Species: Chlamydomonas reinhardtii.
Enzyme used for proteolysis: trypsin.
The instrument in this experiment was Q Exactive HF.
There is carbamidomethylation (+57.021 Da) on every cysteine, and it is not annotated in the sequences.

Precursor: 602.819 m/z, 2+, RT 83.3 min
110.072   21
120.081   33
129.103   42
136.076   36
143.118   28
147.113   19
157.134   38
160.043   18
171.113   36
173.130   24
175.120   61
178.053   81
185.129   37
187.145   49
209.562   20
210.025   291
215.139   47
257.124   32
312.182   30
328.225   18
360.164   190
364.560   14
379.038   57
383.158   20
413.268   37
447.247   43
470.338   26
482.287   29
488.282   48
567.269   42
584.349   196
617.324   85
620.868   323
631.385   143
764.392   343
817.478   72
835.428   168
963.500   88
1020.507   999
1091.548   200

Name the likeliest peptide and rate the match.
LAGGAAFEELAR
Certainty: 0.99

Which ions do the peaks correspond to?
{"120.081": "Imm-F", "157.134": "a2", "175.120": "y1", "185.129": "b2", "257.124": "int(AGGA)", "488.282": "y4", "617.324": "y5", "764.392": "y6", "835.428": "y7", "963.500": "y9", "1020.507": "y10", "1091.548": "y11"}